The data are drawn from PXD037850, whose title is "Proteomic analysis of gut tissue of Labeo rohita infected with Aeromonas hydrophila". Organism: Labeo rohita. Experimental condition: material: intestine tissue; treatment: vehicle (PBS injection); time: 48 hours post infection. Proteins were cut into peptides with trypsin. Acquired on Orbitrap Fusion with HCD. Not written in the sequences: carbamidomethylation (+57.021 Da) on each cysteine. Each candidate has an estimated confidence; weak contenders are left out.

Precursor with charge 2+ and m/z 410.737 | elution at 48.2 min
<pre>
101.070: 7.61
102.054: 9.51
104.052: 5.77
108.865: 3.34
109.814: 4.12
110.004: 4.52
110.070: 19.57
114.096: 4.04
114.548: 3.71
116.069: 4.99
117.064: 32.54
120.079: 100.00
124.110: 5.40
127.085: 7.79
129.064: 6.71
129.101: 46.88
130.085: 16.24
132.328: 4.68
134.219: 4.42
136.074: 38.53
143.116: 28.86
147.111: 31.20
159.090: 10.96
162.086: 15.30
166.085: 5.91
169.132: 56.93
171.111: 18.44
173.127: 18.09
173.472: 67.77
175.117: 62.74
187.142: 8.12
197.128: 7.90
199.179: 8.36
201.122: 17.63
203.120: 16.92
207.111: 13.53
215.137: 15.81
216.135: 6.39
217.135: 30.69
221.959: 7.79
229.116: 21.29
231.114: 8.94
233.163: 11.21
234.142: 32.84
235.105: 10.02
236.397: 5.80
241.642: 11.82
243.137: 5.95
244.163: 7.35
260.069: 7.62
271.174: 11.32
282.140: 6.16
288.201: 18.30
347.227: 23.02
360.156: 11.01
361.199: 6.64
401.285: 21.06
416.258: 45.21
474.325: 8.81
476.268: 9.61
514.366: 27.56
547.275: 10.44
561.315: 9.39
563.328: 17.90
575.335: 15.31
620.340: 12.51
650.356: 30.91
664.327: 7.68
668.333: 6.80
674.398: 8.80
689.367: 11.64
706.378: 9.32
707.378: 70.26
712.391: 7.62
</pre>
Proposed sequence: LGSFGAIR
Match probability: 0.99
PTMs: none
Explained intensity: 32%
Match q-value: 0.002
Precursor neutral mass: 819.459 Da
Ions assigned: 120.079 = F immonium | 143.116 = a2 | 171.111 = b2 | 175.117 = y1 | 271.174 = y2-NH3 | 288.201 = y2 | 416.258 = y4 | 563.328 = y5 | 650.356 = y6 | 689.367 = y7-H2O | 707.378 = y7